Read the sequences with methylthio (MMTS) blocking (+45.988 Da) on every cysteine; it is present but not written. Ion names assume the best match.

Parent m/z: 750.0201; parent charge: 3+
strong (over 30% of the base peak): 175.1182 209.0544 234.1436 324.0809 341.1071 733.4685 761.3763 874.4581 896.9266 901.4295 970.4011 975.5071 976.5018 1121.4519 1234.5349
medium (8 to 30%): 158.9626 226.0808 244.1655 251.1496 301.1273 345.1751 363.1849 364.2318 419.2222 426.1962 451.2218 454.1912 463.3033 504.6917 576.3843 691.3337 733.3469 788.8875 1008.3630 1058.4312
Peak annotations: y4 at 419.22; y7 at 733.35; y9 at 901.43; y9++ at 451.22; b8 at 1008.36; b8++ at 504.69; b9 at 1121.45; b10 at 1234.53
Putative IDs: {"M(+15.99)SYNTHEEIIIPAADQASNK": "90%"}
Calculated monoisotopic mass: 2247.0478 Da
Explained intensity: 22%
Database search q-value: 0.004

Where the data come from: Derived from Saccharomyces cerevisiae. Sample details: material: whole cell lysate, affinity pulldown eluate; medium: YPD; time: mid-exponential phase. Cleavage enzyme: trypsin. Spectra were acquired on Q Exactive.